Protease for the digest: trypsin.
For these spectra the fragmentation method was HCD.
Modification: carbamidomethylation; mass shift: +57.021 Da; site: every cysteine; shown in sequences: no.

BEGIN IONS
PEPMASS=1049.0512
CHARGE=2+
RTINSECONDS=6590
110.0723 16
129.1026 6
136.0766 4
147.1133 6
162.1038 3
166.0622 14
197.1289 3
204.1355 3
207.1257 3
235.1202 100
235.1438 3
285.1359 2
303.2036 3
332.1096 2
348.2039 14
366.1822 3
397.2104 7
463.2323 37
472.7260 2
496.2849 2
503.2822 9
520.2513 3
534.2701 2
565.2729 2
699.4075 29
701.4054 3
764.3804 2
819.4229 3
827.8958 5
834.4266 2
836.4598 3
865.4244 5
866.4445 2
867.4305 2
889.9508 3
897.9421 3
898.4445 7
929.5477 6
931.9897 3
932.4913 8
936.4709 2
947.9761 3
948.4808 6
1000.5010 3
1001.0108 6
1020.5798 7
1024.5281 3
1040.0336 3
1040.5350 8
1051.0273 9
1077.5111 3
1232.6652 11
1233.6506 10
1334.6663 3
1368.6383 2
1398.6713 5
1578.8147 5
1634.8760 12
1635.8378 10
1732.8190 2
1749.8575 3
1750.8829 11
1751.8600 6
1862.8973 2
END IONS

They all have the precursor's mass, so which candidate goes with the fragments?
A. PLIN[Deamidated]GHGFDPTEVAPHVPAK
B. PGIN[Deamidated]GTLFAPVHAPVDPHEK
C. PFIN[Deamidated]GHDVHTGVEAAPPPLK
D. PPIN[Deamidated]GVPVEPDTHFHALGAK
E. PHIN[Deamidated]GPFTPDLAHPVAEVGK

Final answer: E, PHIN[Deamidated]GPFTPDLAHPVAEVGK.

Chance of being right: 99%
Assignments: 147.1133 y1, 204.1355 y2, 303.2036 y3, 503.2822 y5, 699.4075 y7, 836.4598 y8, 1020.5798 y10, 1232.6652 y12, 1634.8760 y16, 1749.8575 y17, 931.9897 y18^2, 1000.5010 y19^2, 235.1202 b2, 348.2039 b3, 463.2323 b4, 520.2513 b5, 764.3804 b7, 865.4244 b8, 1077.5111 b10, 1398.6713 b13, 897.9421 b17^2, 129.1026 y1-18, 819.4229 y8-17, 866.4445 y17-18^2, 207.1257 a2, 1040.0336 prec-18^2, 1040.5350 prec-17^2, 197.1289 int PV, 397.2104 int PDLA, 534.2701 int PDLAH, 110.0723 imm(H), 1001.0108 y19^2 isotope